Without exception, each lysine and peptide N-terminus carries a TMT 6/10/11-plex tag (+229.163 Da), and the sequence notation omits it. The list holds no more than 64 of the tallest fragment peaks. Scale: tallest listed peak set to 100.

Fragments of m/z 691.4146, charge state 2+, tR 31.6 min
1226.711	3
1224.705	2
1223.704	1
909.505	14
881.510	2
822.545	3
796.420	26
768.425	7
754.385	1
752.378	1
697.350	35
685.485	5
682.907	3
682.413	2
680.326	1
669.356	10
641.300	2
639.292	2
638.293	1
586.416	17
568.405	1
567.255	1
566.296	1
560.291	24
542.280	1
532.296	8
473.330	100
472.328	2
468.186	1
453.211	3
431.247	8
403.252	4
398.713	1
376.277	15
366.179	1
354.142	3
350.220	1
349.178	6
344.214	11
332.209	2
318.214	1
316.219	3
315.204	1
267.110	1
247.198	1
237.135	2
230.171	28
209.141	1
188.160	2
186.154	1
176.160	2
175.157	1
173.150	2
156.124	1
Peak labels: 376.277 = y1 +K, 473.330 = y2 +P, 586.416 = y3 +I, 685.485 = y4 +V, 822.545 = y5 +H, 344.214 = b1 +N, 431.247 = b2 +S, 560.291 = b3 +E, 697.350 = b4 +H, 349.178 = b4++, 796.420 = b5 +V, 398.713 = b5++, 909.505 = b6 +I, 568.405 = y3-H2O, 542.280 = b3-H2O, 680.326 = b4-NH3, 316.219 = a1, 403.252 = a2, 532.296 = a3, 669.356 = a4, 768.425 = a5, 881.510 = a6, 682.413 = parent-H2O++, 682.907 = parent-NH3++, 209.141 = int HV-CO, 237.135 = int HV, 267.110 = int EH, 350.220 = int HVI, 354.142 = int SEH, 366.179 = int EHV, 453.211 = int SEHV, 230.171 = whole tag
Interpretation: NSEHVIPK
P(correct): 0.99
Modified residues: only the fixed ones; Theoretical neutral mass: 1380.8131 Da; Precursor error: +1.1 ppm; Backbone bonds with an ion: 7 of 7; Neutral mass: 1380.815 Da; Order not fixed by the main ion series: none

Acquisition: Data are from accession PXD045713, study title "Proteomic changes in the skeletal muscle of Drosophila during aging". Sample: Drosophila melanogaster. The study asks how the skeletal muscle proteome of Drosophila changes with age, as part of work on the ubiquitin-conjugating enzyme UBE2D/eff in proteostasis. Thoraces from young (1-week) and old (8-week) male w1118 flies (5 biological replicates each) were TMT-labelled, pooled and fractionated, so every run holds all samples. Recorded for this sample: run type: fraction series; strain: w1118; material: thorax (skeletal muscle), male; mixed conditions: age 1 week and 8 weeks; fraction: 15. Proteins were subjected to digestion with trypsin. Mass spectrometer: Orbitrap Fusion. Fragmentation method: HCD.